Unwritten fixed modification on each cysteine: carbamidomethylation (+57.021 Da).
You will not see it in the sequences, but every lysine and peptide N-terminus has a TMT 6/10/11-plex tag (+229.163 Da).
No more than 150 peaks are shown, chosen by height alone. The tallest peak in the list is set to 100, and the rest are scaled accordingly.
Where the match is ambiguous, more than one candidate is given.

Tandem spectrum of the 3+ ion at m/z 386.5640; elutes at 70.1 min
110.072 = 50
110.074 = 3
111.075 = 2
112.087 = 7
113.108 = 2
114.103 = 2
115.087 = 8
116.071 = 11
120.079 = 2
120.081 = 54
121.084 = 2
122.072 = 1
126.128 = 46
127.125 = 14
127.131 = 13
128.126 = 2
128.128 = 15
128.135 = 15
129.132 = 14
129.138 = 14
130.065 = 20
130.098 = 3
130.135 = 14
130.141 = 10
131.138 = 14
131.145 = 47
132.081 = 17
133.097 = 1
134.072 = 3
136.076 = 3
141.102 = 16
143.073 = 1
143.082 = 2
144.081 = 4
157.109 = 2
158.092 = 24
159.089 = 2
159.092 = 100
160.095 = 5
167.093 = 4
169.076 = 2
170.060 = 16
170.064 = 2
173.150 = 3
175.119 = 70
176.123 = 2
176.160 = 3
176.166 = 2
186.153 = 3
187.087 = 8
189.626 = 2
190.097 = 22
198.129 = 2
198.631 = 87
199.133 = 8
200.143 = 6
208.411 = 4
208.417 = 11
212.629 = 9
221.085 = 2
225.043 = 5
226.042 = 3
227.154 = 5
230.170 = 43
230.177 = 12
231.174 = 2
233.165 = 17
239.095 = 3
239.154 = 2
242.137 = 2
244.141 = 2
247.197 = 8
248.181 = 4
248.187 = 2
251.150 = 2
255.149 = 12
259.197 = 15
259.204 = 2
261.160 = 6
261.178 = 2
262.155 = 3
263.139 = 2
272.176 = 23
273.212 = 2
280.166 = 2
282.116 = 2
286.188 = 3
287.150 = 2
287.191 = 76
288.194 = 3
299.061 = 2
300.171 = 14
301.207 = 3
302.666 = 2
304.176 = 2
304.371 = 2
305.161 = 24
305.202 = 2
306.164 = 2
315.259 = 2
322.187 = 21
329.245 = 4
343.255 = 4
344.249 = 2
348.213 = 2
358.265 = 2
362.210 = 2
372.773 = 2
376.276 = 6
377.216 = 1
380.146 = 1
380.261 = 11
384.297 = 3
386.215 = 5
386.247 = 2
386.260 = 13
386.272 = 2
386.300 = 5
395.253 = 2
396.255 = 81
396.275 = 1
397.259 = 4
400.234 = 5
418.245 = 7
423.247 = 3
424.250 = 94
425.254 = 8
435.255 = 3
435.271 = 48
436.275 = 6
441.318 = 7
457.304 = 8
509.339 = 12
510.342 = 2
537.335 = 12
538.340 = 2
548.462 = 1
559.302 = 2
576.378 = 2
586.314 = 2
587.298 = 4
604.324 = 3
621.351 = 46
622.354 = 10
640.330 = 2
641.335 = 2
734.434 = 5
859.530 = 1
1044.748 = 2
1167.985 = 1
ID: GHLWLFR (0.99)
Mods: only the fixed ones; Calculated monoisotopic mass: 1156.6708 Da; Precursor error: -0.6 ppm; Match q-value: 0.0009
Assignments: 159.092 immonium W, 424.250 b2, 396.255 a2, 287.191 b1, 175.119 y1, 120.081 immonium F, 110.072 immonium H, 435.271 y3, 131.145 reporter ion, 126.128 reporter ion, 621.351 y4, 230.170 tag ion, 158.092 y1-NH3, 305.161 y2-NH3, 272.176 LW-CO internal, 322.187 y2, 233.165 LF-CO internal, 259.197 a1, 128.128 reporter ion, 128.135 reporter ion, 129.132 reporter ion, 300.171 LW internal, 130.135 reporter ion, 127.125 reporter ion, 131.138 reporter ion, 129.138 reporter ion, 127.131 reporter ion, 537.335 b3, 509.339 a3, 622.354 y4 13C, 130.141 reporter ion, 212.629 b2^2+, 425.254 b2 13C, 418.245 y3-NH3, 112.087 immonium R-NH3, 436.275 y3 13C, 261.160 LF internal, 160.095 immonium W 13C, 734.434 y5, 397.259 a2 13C, 288.194 b1 13C, 604.324 y4-NH3, 157.109 y1-H2O, 121.084 immonium F 13C, 510.342 a3 13C, 306.164 y2-NH3 13C, 128.126 reporter ion, 231.174 tag ion 13C, 304.176 y2-H2O, 176.123 y1 13C, 362.210 b4^2+, 302.666 y4-NH3^2+, 538.340 b3 13C, 251.150 HL internal, 111.075 immonium H 13C

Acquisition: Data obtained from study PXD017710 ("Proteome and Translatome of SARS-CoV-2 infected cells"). Material from Homo sapiens was analysed. Experimental condition: run type: fraction series; material: cells; fraction: 8. The protease here was trypsin. Instrument and fragmentation method: Q Exactive HF, HCD.